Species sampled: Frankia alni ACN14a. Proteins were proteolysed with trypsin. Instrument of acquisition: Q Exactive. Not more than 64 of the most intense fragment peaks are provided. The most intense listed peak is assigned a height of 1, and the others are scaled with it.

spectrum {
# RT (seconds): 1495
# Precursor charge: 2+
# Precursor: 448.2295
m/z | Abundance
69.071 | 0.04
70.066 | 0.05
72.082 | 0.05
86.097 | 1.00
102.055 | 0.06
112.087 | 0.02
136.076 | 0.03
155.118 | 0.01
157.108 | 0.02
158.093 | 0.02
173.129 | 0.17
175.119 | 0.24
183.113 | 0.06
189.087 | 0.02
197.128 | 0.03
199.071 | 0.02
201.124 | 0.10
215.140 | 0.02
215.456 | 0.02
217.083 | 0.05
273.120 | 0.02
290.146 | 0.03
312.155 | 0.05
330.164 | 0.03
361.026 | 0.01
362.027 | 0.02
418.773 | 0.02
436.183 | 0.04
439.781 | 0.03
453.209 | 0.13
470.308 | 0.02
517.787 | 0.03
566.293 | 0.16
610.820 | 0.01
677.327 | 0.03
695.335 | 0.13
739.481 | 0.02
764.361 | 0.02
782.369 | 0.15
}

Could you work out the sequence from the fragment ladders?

Precursor m/z 448.2295, charge 2+, neutral mass 894.444 Da.

y ions in order from the C-terminus, measured from water plus a proton (19.018):
y1 175.119: +156.101 = R
y2 290.146: +115.027 = D
y3 453.209: +163.063 = Y
y4 566.293: +113.084 = L/I
y5 695.335: +129.042 = E
y6 782.369: +87.034 = S
MH+ minus the last y ion: 113.08 = L/I

b series, reading in from the N-terminus, initial value a proton (1.007):
b2 201.124: +200.117 = a gap that fits L/I + S, or T + V (order open)
b3 330.164: +129.040 = E

Peptide matched to the spectrum: ISEIYDR, computed mass 894.445 Da. Caveat: nothing in these steps tells L from I.

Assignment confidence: confident, 99%
Peak identities: 86.097 = imm L/I, 102.055 = imm E, 112.087 = imm R-NH3, 136.076 = imm Y, 157.108 = y1-H2O, 158.093 = y1-NH3, 173.129 = a2, 175.119 = y1, 183.113 = b2-H2O, 189.087 = internal SE-CO, 199.071 = internal SE-H2O, 201.124 = b2, 217.083 = internal SE, 273.120 = y2-NH3, 290.146 = y2, 312.155 = b3-H2O, 330.164 = b3, 436.183 = y3-NH3, 453.209 = y3, 566.293 = y4, 677.327 = y5-H2O, 695.335 = y5, 764.361 = y6-H2O, 782.369 = y6